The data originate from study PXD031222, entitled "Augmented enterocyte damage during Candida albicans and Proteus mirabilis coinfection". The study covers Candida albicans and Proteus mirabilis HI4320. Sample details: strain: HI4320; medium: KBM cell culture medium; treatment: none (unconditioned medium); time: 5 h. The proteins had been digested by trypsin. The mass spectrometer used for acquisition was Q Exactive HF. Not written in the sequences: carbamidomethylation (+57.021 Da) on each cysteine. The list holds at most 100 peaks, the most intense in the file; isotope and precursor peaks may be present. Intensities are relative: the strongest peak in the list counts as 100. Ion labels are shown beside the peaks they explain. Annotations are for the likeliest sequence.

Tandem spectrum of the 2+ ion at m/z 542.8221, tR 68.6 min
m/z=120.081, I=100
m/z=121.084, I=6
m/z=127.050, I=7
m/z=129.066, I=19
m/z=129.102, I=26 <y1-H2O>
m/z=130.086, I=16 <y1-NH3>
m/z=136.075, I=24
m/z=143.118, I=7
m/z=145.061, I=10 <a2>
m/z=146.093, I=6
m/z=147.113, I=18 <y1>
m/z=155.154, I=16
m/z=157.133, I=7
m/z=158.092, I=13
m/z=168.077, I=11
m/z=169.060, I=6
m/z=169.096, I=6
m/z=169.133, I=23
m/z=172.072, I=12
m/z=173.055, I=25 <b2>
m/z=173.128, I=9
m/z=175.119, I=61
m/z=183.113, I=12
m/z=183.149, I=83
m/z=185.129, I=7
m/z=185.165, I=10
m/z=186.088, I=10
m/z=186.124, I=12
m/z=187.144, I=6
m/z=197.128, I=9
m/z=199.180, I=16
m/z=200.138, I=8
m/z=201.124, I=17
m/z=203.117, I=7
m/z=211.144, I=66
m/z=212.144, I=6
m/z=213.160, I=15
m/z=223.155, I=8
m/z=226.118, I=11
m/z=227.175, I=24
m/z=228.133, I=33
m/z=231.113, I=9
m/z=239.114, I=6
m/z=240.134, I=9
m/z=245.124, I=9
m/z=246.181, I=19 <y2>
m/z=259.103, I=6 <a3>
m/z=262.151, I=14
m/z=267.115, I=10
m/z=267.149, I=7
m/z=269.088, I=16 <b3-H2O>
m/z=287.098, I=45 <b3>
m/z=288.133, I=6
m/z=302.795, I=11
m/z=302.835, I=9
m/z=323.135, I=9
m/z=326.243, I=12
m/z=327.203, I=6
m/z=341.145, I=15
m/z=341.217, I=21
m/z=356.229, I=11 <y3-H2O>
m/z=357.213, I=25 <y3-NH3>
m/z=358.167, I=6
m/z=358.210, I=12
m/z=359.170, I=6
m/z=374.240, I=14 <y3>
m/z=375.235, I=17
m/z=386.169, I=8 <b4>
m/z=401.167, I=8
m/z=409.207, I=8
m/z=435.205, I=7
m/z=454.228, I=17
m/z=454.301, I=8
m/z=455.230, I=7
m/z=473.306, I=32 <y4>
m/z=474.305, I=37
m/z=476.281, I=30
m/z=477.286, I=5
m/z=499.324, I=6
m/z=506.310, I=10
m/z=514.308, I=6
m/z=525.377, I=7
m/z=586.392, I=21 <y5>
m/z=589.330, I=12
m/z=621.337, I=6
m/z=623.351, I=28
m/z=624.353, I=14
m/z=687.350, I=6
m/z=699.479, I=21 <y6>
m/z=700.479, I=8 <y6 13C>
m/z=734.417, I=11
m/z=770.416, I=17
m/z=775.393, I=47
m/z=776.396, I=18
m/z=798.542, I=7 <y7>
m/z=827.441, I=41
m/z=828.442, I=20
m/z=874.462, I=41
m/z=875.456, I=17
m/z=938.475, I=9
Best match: DGNVLIVQVK
Conf.: 0.99
Formula: C48H85N13O15
Precursor mass error: +0.8 ppm
Backbone bonds with an ion: 8 of 9
Protein: Outer membrane protein assembly factor BamA (yaeT, B4F262)
Position in protein: 80-89
Precursor neutral mass: 1083.630 Da
Order not shown by the fragments: D1-G2
Probably co-isolated: GAQGFFTISR/2 at m/z 542.28, with b2 (129.066) | y1 (175.119) | y2 (262.151) | y3 (375.235) | y4 (476.281) | y5 (623.351) | y6 (770.416) | y7 (827.441)